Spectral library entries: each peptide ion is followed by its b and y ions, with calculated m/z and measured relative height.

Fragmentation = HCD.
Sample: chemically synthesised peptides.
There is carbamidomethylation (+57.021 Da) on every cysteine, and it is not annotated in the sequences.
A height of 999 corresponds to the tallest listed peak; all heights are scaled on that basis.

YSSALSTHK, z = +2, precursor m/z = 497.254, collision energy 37
147.113, 240 y1
251.103, 340 b2
284.172, 869 y2
293.171, 40 y5++
328.690, 30 y6++
372.206, 80 y7++
385.219, 290 y3
415.722, 30 y8++
472.251, 729 y4
585.336, 589 y5
656.373, 400 y6
743.405, 899 y7
830.437, 999 y8

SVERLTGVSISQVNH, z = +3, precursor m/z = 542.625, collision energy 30
156.077, 140 y1
187.108, 220 b2
270.120, 210 y2
292.643, 50 y5++
349.185, 50 y6++
369.188, 180 y3
372.206, 30 b7++
421.740, 30 b8++
465.256, 80 b9++
497.247, 100 y4
565.314, 50 b11++
584.279, 999 y5
686.383, 70 b6
697.363, 160 y6
720.384, 180 y13++
743.405, 450 b7
769.918, 30 y14++
784.395, 280 y7
842.473, 380 b8
929.505, 350 b9
1042.589, 60 b10

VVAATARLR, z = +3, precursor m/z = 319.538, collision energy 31
175.119, 200 y1
199.144, 50 b2
258.174, 30 y4++
288.203, 50 y2
308.698, 40 y5++
335.206, 10 b7++
344.217, 130 y6++
379.735, 999 y7++
429.269, 410 y8++
515.341, 20 y4
616.389, 40 y5
687.426, 30 y6
758.463, 20 y7

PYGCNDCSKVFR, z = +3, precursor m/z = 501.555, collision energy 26
175.119, 50 y1
261.123, 100 b2
318.145, 10 b3
322.187, 80 y2
398.710, 110 y6++
421.256, 100 y3
513.245, 50 y8++
549.351, 40 y4
593.261, 90 y9++
621.771, 999 y10++
636.383, 60 y5
703.303, 779 y11++
707.245, 50 b6
796.413, 70 y6
911.440, 10 y7
1025.483, 50 y8

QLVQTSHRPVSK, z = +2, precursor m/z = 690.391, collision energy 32
234.145, 359 y2
242.150, 692 b2
341.218, 461 b3
430.266, 410 y4
520.286, 282 y9++
569.820, 589 y10++
570.325, 282 b5
586.367, 410 y5
617.339, 589 b11++
626.362, 538 y11++
723.426, 461 y6
810.458, 692 y7
911.506, 999 y8
1039.564, 897 y9
1138.633, 794 y10